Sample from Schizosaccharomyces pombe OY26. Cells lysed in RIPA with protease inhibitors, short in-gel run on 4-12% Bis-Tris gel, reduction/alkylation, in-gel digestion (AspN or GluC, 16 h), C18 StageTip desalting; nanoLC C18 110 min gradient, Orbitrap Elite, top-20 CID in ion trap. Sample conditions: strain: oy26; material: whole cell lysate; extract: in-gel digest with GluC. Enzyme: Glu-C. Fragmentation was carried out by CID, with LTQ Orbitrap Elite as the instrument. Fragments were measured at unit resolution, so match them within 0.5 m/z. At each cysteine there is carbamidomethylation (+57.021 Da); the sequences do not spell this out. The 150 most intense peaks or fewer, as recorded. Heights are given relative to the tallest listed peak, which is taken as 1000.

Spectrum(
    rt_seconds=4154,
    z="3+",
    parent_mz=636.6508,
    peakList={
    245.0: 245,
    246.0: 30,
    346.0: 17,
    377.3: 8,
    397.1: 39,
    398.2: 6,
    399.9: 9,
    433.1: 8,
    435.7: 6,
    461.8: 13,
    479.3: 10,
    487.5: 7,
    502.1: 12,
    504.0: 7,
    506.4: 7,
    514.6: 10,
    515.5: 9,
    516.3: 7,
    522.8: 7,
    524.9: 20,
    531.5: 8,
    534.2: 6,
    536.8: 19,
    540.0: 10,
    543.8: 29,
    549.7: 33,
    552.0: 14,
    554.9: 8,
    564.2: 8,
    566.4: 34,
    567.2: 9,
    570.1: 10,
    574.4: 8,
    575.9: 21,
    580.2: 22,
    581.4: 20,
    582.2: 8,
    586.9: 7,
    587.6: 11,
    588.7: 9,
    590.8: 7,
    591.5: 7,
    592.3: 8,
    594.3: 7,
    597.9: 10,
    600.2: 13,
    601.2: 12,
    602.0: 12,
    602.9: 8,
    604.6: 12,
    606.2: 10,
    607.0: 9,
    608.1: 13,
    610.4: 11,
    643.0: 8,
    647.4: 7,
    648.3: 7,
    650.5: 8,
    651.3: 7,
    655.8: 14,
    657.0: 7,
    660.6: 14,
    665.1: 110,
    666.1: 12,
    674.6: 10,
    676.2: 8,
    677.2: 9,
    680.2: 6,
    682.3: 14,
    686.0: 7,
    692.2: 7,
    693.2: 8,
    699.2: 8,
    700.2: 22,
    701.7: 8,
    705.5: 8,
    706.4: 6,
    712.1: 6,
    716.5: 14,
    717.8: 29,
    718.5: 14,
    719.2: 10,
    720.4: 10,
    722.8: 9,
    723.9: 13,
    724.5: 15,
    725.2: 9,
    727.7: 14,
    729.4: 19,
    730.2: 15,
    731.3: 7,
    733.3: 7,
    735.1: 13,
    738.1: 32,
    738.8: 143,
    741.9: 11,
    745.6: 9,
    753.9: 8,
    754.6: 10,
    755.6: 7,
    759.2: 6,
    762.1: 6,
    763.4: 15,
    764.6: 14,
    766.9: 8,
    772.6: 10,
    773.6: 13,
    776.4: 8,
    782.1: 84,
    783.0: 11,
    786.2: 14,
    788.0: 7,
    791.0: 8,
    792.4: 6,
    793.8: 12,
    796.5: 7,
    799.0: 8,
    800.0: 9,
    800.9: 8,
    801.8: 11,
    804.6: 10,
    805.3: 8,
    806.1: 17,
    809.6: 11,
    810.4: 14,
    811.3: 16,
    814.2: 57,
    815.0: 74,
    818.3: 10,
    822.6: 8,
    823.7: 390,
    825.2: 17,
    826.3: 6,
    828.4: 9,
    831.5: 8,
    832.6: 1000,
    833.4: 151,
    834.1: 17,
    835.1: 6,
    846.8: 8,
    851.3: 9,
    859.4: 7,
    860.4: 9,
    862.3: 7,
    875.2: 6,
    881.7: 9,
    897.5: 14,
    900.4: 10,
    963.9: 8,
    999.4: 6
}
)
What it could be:
#1 YTKSNAKFSSTIFSTPE: 99%
PTMs: none
From protein: Probable hydroxyacylglutathione hydrolase glo2 (glo2, Q9UT36)
Residues: 180-196
Organism: Schizosaccharomyces pombe
Precursor neutral mass: 1906.931 Da
Peak labels:
245.0  y2
397.1  b7^2
580.2  y5
665.1  b12^2 or b6
738.8  b13^2
782.1  b14^2
823.7  b15-H2O^2 or b15-NH3^2
832.6  b15^2